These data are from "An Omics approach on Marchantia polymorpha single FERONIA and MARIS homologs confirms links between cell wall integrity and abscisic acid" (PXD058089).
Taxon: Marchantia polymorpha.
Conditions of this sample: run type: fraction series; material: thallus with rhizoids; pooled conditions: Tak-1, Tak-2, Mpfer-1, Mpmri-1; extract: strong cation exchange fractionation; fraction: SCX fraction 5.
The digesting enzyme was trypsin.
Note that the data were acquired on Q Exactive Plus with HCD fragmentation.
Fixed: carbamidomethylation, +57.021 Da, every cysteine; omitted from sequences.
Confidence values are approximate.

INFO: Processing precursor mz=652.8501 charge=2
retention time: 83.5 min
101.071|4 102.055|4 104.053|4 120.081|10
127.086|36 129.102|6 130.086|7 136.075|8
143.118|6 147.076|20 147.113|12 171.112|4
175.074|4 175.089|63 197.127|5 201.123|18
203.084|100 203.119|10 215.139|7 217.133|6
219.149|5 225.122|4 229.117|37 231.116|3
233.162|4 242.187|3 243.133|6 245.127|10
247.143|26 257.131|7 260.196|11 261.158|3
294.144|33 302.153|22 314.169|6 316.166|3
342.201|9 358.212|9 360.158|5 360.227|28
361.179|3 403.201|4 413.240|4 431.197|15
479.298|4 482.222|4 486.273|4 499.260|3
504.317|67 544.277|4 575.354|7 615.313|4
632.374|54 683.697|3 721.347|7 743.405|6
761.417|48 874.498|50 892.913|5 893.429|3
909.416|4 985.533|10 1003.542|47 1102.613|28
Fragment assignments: Imm-E 102.055, Imm-M 104.053, Imm-F 120.081, y1-H2O+ 129.102, y1-NH3+ 130.086, y1+ 147.113, a2+ 175.089, int VE-CO 201.123, b2+ 203.084, int MV-CO 203.119, int EL-CO 215.139, int PF-CO 217.133, int EL-H2O 225.122, int VE 229.117, int MV 231.116, int FL-CO 233.162, y2-H2O+ 242.187, int EL 243.133, int PF 245.127, y2+ 260.196, int FL 261.158, b3+ 302.153, int APF 316.166, int VEL 342.201, int PFL 358.212, int MVE 360.158, a4+ 403.201, b4+ 431.197, y4+ 504.317, b5+ 544.277, y5+ 575.354, y6+ 632.374, y7-H2O+ 743.405, y7+ 761.417, y8+ 874.498, y9-H2O+ 985.533, y9+ 1003.542, y10+ 1102.613
Peptide call: AMVELEGAPFLK
Confidence: near certain, 99%
Precursor error: +0.8 ppm; Explained intensity: 75%; Bond coverage: 9 of 11; Protein match: Pyrophosphate--fructose 6-phosphate 1-phosphotransferase subunit beta (PFP-BETA, A0A176W3Q8); Species: Marchantia polymorpha